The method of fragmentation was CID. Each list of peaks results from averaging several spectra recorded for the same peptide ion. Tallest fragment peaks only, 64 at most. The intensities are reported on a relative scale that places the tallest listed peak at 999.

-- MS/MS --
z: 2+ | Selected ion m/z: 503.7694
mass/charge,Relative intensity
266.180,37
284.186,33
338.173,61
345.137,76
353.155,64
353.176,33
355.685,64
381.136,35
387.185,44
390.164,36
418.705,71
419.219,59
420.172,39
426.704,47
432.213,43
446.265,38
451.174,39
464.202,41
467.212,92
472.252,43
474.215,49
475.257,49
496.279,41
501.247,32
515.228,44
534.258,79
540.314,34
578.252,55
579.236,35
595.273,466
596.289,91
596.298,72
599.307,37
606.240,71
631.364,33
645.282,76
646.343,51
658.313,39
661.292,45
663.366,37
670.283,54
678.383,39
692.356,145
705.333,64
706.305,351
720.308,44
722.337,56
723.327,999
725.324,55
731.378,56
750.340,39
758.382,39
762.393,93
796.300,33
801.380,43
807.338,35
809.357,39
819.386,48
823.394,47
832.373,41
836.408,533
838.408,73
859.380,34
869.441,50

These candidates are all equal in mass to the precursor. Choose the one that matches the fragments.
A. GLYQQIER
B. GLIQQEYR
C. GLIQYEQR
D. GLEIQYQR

The answer is GLIQQEYR, option B. Compare the matched b and y ions: 3 for A, 9 for B, 7 for C and 3 for D.

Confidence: confident
Labelled peaks: 338.173 -> y_2, 467.212 -> y_3, 595.273 -> y_4, 723.327 -> y_5, 836.408 -> y_6, 418.705 -> y_6(2+), 475.257 -> y_7(2+), 284.186 -> b_3, 540.314 -> b_5, 832.373 -> b_7, 578.252 -> y_4-NH3, 705.333 -> y_5-H2O, 706.305 -> y_5-NH3, 353.155 -> y_5-H2O(2+), 819.386 -> y_6-NH3, 266.180 -> b_3-H2O